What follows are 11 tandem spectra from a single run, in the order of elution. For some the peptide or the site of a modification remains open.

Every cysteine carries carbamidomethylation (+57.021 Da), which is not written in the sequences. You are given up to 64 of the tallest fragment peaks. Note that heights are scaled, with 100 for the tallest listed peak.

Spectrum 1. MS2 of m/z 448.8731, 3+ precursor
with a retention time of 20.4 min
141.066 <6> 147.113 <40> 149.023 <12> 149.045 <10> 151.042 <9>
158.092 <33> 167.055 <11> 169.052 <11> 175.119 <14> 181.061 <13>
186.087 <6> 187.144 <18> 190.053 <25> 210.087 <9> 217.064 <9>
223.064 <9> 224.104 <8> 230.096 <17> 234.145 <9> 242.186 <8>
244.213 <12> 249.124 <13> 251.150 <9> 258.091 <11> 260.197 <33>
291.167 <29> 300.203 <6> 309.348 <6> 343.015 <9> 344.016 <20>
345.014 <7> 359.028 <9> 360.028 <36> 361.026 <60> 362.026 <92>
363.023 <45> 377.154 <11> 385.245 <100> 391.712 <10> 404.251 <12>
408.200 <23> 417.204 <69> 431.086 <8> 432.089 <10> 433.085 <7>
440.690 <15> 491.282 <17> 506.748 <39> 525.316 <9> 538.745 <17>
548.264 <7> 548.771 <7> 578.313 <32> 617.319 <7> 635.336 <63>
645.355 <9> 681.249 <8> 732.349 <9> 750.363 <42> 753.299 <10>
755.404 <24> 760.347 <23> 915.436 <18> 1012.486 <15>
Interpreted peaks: 147.11: y1, 158.09: a2, 186.09: b2, 242.19: y2-H2O, 260.20: y2, 506.75: y8 2+, 525.32: y4, 755.40: y6, 915.44: y7, 1012.49: y8
Peptide candidates: {"NAM[Oxidation]PCTEHQIK": "high, 99%"}

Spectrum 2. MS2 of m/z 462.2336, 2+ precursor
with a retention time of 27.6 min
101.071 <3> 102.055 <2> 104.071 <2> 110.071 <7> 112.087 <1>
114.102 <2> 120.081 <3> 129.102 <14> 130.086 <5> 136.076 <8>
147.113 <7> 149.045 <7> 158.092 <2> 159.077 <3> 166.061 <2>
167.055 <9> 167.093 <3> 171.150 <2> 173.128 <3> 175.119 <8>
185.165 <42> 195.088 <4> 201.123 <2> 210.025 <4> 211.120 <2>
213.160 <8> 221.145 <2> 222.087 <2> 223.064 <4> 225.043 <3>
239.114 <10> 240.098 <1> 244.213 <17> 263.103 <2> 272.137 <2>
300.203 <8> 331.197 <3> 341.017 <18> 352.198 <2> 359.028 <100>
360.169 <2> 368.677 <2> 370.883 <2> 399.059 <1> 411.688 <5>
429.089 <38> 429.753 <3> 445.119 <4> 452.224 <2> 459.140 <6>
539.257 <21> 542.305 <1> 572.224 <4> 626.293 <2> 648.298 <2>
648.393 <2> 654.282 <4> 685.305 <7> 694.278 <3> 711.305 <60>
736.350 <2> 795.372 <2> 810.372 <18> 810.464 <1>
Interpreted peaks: 112.09: immonium R-NH3, 136.08: immonium Y, 158.09: y1-NH3, 175.12: y1, 185.17: a2, 213.16: b2, 272.14: y2-NH3, 452.22: y3, 539.26: y4, 654.28: y5, 694.28: y6-NH3, 711.31: y6, 810.37: y7
Peptide candidates: {"IVGDSYNR": "high, 99%"}

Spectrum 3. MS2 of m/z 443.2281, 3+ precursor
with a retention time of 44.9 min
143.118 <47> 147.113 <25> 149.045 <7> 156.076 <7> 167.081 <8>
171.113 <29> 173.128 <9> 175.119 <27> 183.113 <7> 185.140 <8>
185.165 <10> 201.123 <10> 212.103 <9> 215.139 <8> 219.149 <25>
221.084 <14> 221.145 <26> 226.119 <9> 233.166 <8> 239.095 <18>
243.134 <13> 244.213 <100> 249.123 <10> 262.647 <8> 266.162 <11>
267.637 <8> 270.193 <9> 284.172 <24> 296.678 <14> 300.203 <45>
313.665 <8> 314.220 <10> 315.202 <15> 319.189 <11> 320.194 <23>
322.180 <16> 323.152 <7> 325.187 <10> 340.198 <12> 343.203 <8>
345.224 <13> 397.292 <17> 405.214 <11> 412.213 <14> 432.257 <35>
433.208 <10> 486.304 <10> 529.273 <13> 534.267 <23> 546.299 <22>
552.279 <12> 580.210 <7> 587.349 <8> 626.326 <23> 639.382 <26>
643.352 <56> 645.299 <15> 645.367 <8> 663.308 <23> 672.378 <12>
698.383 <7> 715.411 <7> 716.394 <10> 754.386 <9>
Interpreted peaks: 147.11: y1, 266.16: y2-H2O, 267.64: y4 2+, 284.17: y2, 323.15: y5-H2O 2+, 405.21: b3, 534.27: y4, 552.28: b4, 645.30: y5-H2O, 663.31: y5
Peptide candidates: {"FKEFLESYHK": "fairly high, 90%"}

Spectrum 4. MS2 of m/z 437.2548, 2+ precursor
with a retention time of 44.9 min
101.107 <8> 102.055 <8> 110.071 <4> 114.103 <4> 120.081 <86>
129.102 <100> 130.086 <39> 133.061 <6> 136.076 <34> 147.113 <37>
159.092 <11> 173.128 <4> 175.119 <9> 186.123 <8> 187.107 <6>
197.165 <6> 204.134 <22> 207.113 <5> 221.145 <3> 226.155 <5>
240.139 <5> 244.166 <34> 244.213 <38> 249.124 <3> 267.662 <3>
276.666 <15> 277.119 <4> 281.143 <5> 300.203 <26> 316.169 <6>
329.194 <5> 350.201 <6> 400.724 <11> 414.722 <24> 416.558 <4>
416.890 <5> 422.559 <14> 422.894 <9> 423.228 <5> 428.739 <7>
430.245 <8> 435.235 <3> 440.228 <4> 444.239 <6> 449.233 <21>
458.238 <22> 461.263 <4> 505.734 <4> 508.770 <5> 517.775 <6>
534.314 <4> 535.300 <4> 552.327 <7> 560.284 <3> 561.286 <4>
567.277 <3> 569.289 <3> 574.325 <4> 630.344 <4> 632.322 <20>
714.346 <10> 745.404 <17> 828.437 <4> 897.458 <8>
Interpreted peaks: 101.11: a1, 129.10: y1-H2O, 130.09: y1-NH3, 147.11: y1, 159.09: immonium W, 226.16: y2-H2O, 244.17: y2, 281.14: y4 2+, 316.17: int LAM, 428.74: precursor-NH3 2+, 430.25: y3, 561.29: y4, 630.34: b5, 632.32: y5, 745.40: y6
Peptide candidates: {"KLAMWPK": "high, 99%"}

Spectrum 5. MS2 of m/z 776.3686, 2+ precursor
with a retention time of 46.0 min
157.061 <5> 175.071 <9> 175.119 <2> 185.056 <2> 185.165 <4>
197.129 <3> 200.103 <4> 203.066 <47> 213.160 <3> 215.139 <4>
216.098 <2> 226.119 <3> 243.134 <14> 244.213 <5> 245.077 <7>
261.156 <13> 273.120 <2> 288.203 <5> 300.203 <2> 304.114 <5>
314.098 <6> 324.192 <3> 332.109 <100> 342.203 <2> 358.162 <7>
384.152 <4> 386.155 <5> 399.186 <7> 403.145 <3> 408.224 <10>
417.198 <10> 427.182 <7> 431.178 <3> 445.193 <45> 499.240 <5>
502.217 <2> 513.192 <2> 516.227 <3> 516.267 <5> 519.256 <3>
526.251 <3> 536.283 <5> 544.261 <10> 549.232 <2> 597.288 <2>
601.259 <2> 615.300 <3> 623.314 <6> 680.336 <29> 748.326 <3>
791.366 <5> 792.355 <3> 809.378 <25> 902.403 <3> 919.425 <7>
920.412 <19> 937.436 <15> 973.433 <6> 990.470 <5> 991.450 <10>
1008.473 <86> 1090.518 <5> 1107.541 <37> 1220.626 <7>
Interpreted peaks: 175.07: a2, 185.06: b2-H2O, 185.17: int LV-CO, 200.10: int AQ, 203.07: b2, 213.16: int LV, 215.14: int EL-CO, 216.10: int SQ, 243.13: int EL, 245.08: int DE, 261.16: y2, 273.12: int GSQ, 304.11: a3, 314.10: b3-H2O, 324.19: int ELV-H2O, 332.11: b3, 342.20: int ELV, 358.16: int DEL, 408.22: y3, 417.20: a4, 427.18: b4-H2O, 445.19: b4, 516.27: a5, 519.26: y4-NH3, 526.25: b5-H2O, 536.28: y4, 544.26: b5, 597.29: b6-H2O, 615.30: b6, 623.31: y5, 680.34: y6, 791.37: y7-H2O, 792.36: y7-NH3, 809.38: y7, 919.43: y8-H2O, 920.41: y8-NH3, 937.44: y8, 990.47: y9-H2O, 991.45: y9-NH3, 1008.47: y9, 1090.52: y10-NH3, 1107.54: y10, 1220.63: y11
Peptide candidates: {"SDELVAQEGSQFNK": "high, 99%"}

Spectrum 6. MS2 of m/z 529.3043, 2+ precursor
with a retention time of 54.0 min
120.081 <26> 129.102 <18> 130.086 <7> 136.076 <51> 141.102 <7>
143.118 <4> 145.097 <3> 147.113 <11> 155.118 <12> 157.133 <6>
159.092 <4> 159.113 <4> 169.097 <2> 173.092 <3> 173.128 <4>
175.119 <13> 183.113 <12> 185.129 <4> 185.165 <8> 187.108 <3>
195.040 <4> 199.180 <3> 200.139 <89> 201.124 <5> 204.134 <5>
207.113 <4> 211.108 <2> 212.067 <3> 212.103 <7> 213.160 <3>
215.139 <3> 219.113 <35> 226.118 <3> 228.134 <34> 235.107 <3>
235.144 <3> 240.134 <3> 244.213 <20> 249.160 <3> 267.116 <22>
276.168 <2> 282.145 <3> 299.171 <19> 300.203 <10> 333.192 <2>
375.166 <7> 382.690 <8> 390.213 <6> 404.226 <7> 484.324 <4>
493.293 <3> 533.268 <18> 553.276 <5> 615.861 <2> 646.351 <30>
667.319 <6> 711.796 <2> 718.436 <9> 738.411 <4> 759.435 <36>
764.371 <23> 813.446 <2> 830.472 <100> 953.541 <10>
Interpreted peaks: 157.13: int IA-CO, 175.12: y1, 185.13: int IA, 200.14: a2, 211.11: b2-NH3, 228.13: b2, 276.17: y2, 282.15: b3-NH3, 299.17: b3, 404.23: y3, 533.27: y4, 646.35: y5, 759.44: y6, 813.45: y7-NH3, 830.47: y7
Peptide candidates: {"NIALLEQTR": "high, 99%"}

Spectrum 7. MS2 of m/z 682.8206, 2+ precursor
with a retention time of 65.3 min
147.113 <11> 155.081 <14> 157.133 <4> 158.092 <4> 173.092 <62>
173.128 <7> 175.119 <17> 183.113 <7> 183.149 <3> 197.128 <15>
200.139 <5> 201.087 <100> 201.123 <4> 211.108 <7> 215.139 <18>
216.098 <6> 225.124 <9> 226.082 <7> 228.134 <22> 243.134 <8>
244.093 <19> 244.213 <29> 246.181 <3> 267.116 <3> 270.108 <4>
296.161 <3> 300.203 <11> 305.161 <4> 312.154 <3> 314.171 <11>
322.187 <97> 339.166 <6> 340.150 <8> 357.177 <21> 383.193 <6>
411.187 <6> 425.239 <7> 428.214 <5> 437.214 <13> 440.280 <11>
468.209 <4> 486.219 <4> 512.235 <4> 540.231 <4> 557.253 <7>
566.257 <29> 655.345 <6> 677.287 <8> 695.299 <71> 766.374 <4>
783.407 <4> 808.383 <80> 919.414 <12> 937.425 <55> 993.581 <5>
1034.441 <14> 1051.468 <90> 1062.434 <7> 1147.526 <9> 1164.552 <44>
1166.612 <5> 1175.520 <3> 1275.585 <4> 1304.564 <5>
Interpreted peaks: 158.09: y1-NH3, 173.09: a2, 175.12: y1, 200.14: int LN-CO, 201.09: b2, 215.14: int EL-CO, 216.10: int NE-CO, 225.12: int EL-H2O, 226.08: int NE-H2O, 228.13: int LN, 243.13: int EL, 244.09: int NE, 296.16: b3-H2O, 305.16: y2-NH3, 314.17: b3, 322.19: y2, 339.17: int ELN-H2O, 357.18: int ELN, 411.19: b4-NH3, 428.21: b4, 437.21: y3, 486.22: int ELNE, 540.23: b5-NH3, 557.25: b5, 566.26: y4, 677.29: y5-H2O, 695.30: y5, 808.38: y6, 919.41: y7-H2O, 937.43: y7, 1034.44: y8-NH3, 1051.47: y8, 1147.53: y9-NH3, 1164.55: y9, 1275.59: y10-H2O
Peptide candidates: {"AELNELEEDFR": "high, 99%"}

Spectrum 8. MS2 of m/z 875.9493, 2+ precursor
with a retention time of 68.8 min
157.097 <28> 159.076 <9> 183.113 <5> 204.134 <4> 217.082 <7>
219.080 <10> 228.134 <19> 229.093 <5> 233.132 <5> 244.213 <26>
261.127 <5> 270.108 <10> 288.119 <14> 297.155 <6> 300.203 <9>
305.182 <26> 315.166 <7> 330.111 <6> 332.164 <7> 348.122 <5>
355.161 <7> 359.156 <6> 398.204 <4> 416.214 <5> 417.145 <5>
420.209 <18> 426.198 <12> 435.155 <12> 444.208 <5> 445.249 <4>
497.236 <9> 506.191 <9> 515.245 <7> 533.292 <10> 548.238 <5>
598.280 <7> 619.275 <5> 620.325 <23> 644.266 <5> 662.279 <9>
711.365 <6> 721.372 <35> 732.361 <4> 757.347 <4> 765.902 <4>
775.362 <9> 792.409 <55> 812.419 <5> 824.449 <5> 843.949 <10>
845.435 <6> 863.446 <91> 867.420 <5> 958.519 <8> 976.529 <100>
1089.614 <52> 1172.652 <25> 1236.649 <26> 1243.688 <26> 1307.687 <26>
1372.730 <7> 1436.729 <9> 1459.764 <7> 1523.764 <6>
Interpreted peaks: 157.10: b2, 159.08: int AS, 217.08: int SE, 219.08: int AM[Oxidation], 228.13: b3, 233.13: int M[Oxidation]I-CO, 261.13: int M[Oxidation]I, 270.11: int ASE-H2O, 288.12: int ASE, 297.16: b4-H2O, 305.18: y3, 315.17: b4, 330.11: int EAM[Oxidation]-H2O, 332.16: int AM[Oxidation]I, 348.12: int EAM[Oxidation], 359.16: int ASEA, 416.21: a5, 420.21: y4, 426.20: b5-H2O, 435.16: int SEAM[Oxidation], 444.21: b5, 445.25: int AM[Oxidation]IL, 497.24: b6-H2O, 515.25: b6, 533.29: y5, 598.28: b7-CH4SO, 620.33: y6, 644.27: b7-H2O, 662.28: b7, 711.37: b8-CH4SO, 721.37: y7, 757.35: b8-H2O, 775.36: b8, 792.41: y8, 824.45: b9-CH4SO, 843.95: precursor-CH4SO 2+, 845.44: y9-H2O, 863.45: y9, 958.52: y10-H2O, 976.53: y10, 1089.61: y11, 1172.65: y12-CH4SO, 1236.65: y12, 1243.69: y13-CH4SO, 1307.69: y13, 1372.73: y14-CH4SO, 1436.73: y14, 1459.76: y15-CH4SO, 1523.76: y15
Peptide candidates: {"GVASEAM[Oxidation]ILAATSLDGTK": "high, 99%"}

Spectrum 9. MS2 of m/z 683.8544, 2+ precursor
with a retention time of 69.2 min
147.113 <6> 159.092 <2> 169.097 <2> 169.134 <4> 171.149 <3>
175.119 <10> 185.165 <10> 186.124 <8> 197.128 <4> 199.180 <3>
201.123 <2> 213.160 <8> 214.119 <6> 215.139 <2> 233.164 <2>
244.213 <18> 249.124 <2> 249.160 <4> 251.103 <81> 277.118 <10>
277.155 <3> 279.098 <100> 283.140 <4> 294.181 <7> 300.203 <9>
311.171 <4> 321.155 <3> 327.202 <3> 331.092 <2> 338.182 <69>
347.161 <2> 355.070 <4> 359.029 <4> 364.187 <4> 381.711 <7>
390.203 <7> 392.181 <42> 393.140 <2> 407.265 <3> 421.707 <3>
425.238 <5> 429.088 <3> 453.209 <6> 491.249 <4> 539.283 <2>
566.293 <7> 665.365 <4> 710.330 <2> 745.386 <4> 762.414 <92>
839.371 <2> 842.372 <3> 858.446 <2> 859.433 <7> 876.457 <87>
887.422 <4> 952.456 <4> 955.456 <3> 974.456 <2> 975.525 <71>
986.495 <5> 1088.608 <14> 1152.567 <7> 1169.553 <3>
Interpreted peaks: 169.13: int PV-CO, 175.12: y1, 185.17: int IV-CO, 197.13: int PV, 213.16: int IV, 249.16: int YI-CO, 251.10: a2, 277.16: int YI, 279.10: b2, 311.17: int VNP, 321.16: y2-NH3, 327.20: int IVN, 338.18: y2, 364.19: a3, 381.71: y6 2+, 392.18: b3, 425.24: int PVLD, 453.21: y3, 491.25: b4, 566.29: y4, 665.37: y5, 745.39: y6-NH3, 762.41: y6, 858.45: y7-H2O, 859.43: y7-NH3, 876.46: y7, 975.53: y8, 1088.61: y9
Peptide candidates: {"DYIVNPVLDYR": "high, 99%"}
Apparently also in the isolation window: NVSIIEFEVCR [z=2] - 214.12: b2, 710.33: y5, 839.37: y6, 952.46: y7, 1152.57: y9

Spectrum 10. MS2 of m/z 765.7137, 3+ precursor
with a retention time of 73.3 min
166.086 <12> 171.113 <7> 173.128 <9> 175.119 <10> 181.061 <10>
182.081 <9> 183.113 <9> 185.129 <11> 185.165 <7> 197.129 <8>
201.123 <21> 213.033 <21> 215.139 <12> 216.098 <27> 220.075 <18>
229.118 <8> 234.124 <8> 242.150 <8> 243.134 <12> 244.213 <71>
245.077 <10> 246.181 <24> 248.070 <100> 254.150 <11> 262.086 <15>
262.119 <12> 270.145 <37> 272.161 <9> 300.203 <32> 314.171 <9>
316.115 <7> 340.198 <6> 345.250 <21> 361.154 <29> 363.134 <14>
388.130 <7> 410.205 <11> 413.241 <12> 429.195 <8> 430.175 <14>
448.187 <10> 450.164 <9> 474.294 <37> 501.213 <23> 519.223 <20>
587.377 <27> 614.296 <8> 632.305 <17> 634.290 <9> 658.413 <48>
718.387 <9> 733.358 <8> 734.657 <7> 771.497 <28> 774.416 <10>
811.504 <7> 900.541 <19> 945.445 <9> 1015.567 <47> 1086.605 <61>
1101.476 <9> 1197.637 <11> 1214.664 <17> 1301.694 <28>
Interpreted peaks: 173.13: y3 2+, 183.11: int LS-H2O, 185.13: int AI, 197.13: int IT-H2O, 201.12: int LS, 215.14: int IT, 216.10: int TN, 220.08: a2, 229.12: int EV, 243.13: int EL, 245.08: int DE, 246.18: y2, 248.07: b2, 254.15: int LSA-H2O, 262.09: int NM[Oxidation], 272.16: int LSA, 314.17: int ELA, 316.12: int ADE, 345.25: y3, 361.15: b3, 363.13: int TNM[Oxidation], 413.24: int AIEV, 429.20: int ADEL, 430.18: b4-H2O, 448.19: b4, 450.16: int TNM[Oxidation]S, 474.29: y4, 501.21: b5-H2O, 519.22: b5, 587.38: y5, 614.30: b6-H2O, 632.31: b6, 658.41: y6, 733.36: b7, 771.50: y7, 900.54: y8, 1015.57: y9, 1086.61: y10, 1197.64: y11-NH3, 1214.66: y11, 1301.69: y12
Peptide candidates: {"SCLSAITNM[Oxidation]SQADELAIEVVK": "high, 99%"}

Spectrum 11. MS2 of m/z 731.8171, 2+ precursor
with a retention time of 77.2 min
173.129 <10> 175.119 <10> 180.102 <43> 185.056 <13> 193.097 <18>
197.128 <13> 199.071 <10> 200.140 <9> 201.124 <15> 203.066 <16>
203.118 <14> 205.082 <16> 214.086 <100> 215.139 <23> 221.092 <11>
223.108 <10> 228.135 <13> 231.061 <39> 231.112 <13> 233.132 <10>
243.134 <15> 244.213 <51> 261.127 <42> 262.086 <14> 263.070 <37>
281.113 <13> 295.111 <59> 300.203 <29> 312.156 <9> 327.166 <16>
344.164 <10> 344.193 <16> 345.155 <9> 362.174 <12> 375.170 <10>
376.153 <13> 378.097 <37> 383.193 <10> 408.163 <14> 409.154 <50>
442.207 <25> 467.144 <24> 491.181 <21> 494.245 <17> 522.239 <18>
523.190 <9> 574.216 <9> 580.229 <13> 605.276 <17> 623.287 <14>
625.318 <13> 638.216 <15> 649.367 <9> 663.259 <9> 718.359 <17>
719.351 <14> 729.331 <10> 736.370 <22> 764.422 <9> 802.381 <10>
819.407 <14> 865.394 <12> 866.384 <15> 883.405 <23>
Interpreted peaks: 173.13: a2, 175.12: y1, 201.12: b2
Peptide candidates: {"TVGM[Oxidation]PCSPCPQGR": "low, 60%", "something unlisted": "low, 40%"}

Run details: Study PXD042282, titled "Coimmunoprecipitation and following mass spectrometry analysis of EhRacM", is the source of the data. This one is from Entamoeba histolytica HM-1:IMSS. Sample details: strain: HM-1:IMSS; material: trophozoites; genotype: empty vector (pEhEx-HA mock); treatment: DSP crosslinking; medium: BIS medium; extract: anti-HA co-immunoprecipitation eluate. For digestion, trypsin was used. For these measurements the instrument was Orbitrap Fusion Lumos.